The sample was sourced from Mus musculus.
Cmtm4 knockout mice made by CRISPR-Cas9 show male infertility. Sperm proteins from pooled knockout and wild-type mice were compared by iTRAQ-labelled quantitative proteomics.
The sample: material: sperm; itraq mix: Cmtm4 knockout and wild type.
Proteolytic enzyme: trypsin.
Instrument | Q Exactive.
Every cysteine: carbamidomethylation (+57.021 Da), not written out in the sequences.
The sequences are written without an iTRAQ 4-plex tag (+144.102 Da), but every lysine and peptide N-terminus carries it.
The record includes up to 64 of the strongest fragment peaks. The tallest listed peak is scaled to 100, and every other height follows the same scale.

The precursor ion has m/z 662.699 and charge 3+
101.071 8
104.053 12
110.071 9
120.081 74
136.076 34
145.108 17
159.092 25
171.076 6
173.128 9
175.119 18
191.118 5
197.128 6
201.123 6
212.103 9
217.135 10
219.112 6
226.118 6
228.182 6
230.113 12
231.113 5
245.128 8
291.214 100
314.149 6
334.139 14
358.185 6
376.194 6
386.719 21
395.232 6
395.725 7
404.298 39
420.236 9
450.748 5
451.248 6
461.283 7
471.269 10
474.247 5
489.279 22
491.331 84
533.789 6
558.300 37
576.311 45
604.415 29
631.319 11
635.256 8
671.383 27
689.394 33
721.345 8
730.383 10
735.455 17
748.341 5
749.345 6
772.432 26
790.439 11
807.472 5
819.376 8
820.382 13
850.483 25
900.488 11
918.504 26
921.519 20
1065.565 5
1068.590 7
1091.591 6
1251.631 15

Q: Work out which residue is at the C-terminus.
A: Residue: lysine (K).

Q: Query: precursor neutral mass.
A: The value is 1985.075 Da, the product of (m/z − 1.00728) and 3.

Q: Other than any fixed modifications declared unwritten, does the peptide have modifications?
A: No, there is none to report.

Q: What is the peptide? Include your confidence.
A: SGSLSLTQFADMISLK
How sure: 99%

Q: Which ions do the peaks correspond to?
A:
m/z 291.21: y1
m/z 404.30: y2
m/z 491.33: y3
m/z 604.42: y4
m/z 735.46: y5
m/z 850.48: y6
m/z 921.52: y7
m/z 1068.59: y8
m/z 376.19: b3
m/z 489.28: b4
m/z 576.31: b5
m/z 689.39: b6
m/z 790.44: b7
m/z 918.50: b8
m/z 1065.57: b9
m/z 1251.63: b11
m/z 358.19: b3-H2O
m/z 471.27: b4-H2O
m/z 558.30: b5-H2O
m/z 671.38: b6-H2O
m/z 772.43: b7-H2O
m/z 900.49: b8-H2O
m/z 461.28: a4
m/z 173.13: int SL-CO
m/z 191.12: int FA-CO
m/z 201.12: int SL
m/z 212.10: int TQ-H2O
m/z 219.11: int FA
m/z 230.11: int TQ
m/z 334.14: int FAD
m/z 101.07: immonium Q
m/z 104.05: immonium M
m/z 120.08: immonium F
m/z 145.11: cleaved tag

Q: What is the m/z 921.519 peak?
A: Peak at m/z 921.519, assigned y7: the last 7 residues (ADMISLK), charge 1+.